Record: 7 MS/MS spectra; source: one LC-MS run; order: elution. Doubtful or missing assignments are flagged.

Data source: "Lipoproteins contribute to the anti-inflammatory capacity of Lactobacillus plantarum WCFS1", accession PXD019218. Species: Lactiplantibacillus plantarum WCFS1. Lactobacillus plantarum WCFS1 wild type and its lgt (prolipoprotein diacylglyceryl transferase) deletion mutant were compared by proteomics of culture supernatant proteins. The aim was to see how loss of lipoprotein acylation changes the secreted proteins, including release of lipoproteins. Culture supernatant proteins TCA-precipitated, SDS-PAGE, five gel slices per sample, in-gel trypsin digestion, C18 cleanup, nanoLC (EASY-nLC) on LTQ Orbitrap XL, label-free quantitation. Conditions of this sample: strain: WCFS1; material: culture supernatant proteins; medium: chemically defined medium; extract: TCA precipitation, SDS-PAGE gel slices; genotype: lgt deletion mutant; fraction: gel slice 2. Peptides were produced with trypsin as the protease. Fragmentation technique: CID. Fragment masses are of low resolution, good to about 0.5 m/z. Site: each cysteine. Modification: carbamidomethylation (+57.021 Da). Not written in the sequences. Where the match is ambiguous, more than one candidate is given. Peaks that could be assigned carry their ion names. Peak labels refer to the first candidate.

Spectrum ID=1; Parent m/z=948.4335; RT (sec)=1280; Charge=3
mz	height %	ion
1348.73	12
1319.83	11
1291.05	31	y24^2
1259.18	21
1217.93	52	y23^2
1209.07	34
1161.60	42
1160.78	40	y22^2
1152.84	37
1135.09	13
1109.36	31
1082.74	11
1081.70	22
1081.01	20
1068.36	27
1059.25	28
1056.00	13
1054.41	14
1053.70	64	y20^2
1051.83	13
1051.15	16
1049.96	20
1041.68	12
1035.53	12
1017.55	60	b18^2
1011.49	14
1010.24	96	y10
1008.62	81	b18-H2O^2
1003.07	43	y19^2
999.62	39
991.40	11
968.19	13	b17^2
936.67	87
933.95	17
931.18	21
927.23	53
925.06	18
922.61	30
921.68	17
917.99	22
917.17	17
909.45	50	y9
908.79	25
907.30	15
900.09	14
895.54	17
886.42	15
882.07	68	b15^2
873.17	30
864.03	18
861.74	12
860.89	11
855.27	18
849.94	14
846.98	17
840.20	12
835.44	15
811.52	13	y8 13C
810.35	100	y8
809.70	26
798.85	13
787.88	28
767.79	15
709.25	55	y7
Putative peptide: YVM(+15.99)ISQTTTNDNNNQATVTPASGSYK with a sodium ion in place of a proton (+21.982 Da); the site is not settled (40%)
Precursor neutral mass: 2842.279 Da

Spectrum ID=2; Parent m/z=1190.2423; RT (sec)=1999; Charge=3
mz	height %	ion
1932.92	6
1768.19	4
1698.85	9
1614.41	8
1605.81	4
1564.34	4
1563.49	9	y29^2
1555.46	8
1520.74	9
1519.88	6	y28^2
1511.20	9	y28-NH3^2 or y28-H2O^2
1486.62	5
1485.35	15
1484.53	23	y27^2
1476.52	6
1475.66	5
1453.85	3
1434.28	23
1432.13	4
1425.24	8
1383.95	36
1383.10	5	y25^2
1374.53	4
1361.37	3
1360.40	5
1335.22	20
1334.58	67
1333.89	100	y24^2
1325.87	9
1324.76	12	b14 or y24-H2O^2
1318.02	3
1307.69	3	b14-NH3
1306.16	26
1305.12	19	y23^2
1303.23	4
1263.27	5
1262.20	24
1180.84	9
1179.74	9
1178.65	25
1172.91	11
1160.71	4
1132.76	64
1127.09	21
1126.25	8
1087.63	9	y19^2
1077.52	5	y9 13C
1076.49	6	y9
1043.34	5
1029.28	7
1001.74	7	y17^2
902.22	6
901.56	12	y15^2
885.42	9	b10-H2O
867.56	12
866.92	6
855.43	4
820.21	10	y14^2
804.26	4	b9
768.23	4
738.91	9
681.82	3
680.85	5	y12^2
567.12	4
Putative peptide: SSPATSATTVGSYNAGDTVYYN(+0.98)GKVTTNGQTWLR (85%)
Modified residues: deamidation on N22; Chemical formula: C154H234N42O56; Precursor neutral mass: 3567.705 Da

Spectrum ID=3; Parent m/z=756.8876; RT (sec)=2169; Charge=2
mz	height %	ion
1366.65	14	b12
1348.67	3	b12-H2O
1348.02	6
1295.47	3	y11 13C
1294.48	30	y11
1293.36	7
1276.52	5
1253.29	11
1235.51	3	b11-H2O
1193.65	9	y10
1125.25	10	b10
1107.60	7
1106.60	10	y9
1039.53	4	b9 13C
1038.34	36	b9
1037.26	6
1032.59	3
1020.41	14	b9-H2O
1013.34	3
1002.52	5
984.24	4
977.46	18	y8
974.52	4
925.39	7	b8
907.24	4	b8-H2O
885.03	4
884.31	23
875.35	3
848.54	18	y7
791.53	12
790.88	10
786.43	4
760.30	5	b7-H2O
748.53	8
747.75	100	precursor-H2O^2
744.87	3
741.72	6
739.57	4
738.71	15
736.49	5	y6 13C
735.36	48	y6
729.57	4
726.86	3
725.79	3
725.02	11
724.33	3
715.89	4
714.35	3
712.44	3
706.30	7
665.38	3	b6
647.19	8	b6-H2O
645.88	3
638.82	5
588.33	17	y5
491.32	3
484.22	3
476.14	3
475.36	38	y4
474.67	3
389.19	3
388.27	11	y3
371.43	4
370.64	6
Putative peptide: AM(+15.99)TSQ(+0.98)EIFLSQIK (99%)
Modified residues: oxidation on M2 and deamidation on Q5; Chemical formula: C66H109N15O23S; Precursor neutral mass: 1511.761 Da

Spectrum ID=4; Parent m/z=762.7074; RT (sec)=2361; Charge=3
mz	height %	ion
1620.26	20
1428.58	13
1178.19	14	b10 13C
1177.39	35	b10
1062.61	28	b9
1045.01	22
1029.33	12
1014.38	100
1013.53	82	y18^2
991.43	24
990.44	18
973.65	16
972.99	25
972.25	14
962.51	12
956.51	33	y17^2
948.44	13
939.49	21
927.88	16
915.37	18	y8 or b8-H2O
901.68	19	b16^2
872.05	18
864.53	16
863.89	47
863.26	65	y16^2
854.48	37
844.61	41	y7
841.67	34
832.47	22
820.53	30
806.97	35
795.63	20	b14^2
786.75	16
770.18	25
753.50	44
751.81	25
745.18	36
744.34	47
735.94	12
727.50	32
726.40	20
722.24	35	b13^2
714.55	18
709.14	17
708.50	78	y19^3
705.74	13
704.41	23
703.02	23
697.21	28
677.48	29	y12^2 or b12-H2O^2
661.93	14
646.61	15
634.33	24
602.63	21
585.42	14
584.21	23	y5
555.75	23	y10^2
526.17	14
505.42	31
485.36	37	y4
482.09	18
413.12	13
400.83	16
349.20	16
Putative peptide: YPNWS(+27.99)ASVEDHGAFLVVNPR (70%); or YPNWSAS(+27.99)VEDHGAFLVVNPR (15%)
Localization is not certain.
Precursor neutral mass: 2285.100 Da

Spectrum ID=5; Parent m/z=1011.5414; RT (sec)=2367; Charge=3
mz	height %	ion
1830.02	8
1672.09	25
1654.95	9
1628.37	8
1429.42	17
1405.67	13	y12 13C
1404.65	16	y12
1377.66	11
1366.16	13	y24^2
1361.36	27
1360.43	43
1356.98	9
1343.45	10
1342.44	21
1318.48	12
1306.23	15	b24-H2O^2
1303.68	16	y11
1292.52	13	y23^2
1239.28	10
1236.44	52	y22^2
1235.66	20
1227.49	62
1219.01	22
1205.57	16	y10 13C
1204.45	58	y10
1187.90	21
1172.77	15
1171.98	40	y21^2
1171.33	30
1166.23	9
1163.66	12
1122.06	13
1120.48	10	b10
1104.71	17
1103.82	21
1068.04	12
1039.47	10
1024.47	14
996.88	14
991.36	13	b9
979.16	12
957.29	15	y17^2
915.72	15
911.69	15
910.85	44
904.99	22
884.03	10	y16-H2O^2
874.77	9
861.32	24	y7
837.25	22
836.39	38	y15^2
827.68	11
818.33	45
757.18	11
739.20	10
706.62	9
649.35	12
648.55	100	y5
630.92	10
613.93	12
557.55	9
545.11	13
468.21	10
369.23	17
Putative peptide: ATEFIQ(+0.98)GGWEKLPGLTVTNQNVPFKTR (65%); or ATEFIQGGWEKLPGLTVTNQNVPFKTR isolated at M+1 (15%)
The 1 Da shift has two readings: isotope or deamidation.
Precursor neutral mass: 3031.602 Da

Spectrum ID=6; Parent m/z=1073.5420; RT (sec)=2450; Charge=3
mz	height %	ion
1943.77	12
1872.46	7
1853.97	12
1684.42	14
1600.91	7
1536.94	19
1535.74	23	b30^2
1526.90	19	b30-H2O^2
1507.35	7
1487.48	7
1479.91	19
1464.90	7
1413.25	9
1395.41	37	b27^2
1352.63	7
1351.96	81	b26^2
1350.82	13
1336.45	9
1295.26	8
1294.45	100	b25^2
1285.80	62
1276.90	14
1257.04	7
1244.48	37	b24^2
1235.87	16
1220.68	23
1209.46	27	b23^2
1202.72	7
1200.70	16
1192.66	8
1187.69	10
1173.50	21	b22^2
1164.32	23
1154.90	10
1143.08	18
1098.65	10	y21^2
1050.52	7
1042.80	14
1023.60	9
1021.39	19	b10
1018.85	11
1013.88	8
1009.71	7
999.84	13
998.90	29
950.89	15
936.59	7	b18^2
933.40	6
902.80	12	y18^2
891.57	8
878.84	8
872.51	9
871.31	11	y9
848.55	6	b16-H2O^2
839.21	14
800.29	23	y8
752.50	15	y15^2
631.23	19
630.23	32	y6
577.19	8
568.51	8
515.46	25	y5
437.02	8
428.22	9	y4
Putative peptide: TVFTDAVTGEKTYGGWSAAQQFAAVDSPAIK isolated at M+2 (90%)
Modified residues: none; Chemical formula: C145H218N36O47; Precursor neutral mass: 3217.604 Da (M+2 peak)

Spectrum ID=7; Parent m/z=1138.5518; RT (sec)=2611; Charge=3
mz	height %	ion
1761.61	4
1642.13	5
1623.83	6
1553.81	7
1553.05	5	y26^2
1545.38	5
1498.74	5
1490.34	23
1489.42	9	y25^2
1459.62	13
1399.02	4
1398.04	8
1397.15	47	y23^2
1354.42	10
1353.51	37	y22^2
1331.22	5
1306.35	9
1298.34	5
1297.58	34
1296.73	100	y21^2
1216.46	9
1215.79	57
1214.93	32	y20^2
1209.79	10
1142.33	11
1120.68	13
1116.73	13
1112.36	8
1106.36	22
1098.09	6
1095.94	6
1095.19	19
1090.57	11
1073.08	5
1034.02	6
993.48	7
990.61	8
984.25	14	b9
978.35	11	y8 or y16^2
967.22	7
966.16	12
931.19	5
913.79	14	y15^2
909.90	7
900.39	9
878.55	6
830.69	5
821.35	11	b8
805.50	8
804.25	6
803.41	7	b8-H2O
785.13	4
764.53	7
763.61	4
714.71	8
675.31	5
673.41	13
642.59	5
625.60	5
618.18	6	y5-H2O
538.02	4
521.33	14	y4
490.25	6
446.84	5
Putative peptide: GSYQGQSIYFPTQEWNGSQYITIQDAFRK isolated at M+1 (35%); or GSYQGQSIYFPTQEWN(+0.98)GSQYITIQDAFRK (30%); or GSYQGQSIYFPTQ(+0.98)EWNGSQYITIQDAFRK (20%); or GSYQGQSIYFPTQEWNGSQYITIQ(+0.98)DAFRK (5%)
Precursor neutral mass: 3412.634 Da (M+1 peak)